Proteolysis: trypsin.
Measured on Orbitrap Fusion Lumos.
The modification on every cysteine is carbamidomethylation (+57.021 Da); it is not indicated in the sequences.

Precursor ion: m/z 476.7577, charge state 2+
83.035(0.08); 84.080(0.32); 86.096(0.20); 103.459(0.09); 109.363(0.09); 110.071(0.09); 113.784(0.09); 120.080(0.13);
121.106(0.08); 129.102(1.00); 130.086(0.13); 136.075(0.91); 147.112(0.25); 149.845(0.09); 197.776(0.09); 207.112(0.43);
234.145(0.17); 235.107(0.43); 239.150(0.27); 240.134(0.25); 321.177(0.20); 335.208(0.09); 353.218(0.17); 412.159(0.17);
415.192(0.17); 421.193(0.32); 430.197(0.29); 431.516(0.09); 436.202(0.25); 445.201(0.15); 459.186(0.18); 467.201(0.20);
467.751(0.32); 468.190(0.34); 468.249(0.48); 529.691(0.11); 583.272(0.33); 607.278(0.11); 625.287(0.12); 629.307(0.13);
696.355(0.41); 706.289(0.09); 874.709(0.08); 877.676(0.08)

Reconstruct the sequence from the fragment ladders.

For precursor m/z 476.7577 and charge 2+: neutral mass 951.501 Da.

We read the y series from the C-terminus, starting from water plus a proton (19.018):
y1 147.112: +128.094 = K
y2 234.145: +87.033 = S
y3 321.177: +87.032 = S
y4 436.202: +115.025 = D
y5 583.272: +147.070 = F
y6 696.355: +113.083 = L/I
Interval from the last y ion to the full peptide (MH+): 256.15 = possibly K + Q (order not shown)

Result: (256.15 Da)LFDSSK, incomplete where a mass is shown. Leu and Ile weigh the same, so both are written L.

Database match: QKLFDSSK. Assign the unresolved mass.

256.15 = QK (calculated 256.154)
Its calculated mass is 951.503 Da, and the precursor gives 951.501.

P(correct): 0.99
Explained peaks: 84.080 is Imm-K-17, 86.096 is Imm-L/I, 120.080 is Imm-F, 129.102 is y1-18, 130.086 is y1-17, 147.112 is y1, 234.145 is y2, 239.150 is b2-18, 240.134 is b2-17, 321.177 is y3, 353.218 is b3-17, 436.202 is y4, 467.751 is precursor-18^2+, 468.249 is precursor-17^2+, 583.272 is y5, 696.355 is y6